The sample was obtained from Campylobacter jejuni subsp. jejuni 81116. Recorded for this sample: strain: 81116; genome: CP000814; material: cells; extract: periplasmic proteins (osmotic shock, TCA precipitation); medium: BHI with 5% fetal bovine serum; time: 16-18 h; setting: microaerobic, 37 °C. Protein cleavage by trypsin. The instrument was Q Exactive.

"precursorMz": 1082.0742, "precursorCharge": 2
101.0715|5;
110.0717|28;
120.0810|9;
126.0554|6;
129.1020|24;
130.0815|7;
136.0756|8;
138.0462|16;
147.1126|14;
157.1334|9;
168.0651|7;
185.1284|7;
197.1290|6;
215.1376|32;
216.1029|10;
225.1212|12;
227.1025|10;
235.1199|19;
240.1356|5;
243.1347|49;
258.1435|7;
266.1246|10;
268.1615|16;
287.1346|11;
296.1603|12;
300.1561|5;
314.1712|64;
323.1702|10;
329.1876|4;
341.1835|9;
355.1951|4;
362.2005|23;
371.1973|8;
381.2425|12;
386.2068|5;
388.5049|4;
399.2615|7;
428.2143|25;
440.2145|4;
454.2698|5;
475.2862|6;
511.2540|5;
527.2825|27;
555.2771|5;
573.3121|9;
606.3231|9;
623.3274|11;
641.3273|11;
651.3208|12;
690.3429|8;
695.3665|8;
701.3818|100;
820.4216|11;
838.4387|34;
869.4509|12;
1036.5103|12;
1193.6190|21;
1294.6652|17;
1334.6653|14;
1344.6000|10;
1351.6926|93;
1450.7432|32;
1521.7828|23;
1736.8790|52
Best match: ELAIGGTAVGTGLNAHPELSQK - 0.99
Chemical formula: C93H155N27O32
Intensity explained: 69%
Bond coverage: 13 of 21
Species: Campylobacter jejuni
Measured neutral mass: 2162.134 Da
Ions assigned: 101.0715: imm(Q) | 110.0717: imm(H) | 129.1020: y1-H2O | 147.1126: y1 | 157.1334: int LA-CO | 185.1284: int LA | 215.1376: a2 | 225.1212: b2-H2O | 227.1025: int PE | 235.1199: int HP | 243.1347: b2 | 258.1435: y2-NH3 | 287.1346: int GGTA | 296.1603: b3-H2O | 314.1712: b3 | 362.2005: y3 | 475.2862: y4 | 555.2771: int PELSQ | 695.3665: b8-H2O | 701.3818: y6 | 820.4216: y7-H2O | 838.4387: y7 | 1193.6190: y11 | 1294.6652: y12 | 1334.6653: y13-NH3 | 1351.6926: y13 | 1450.7432: y14 | 1521.7828: y15 | 1736.8790: y18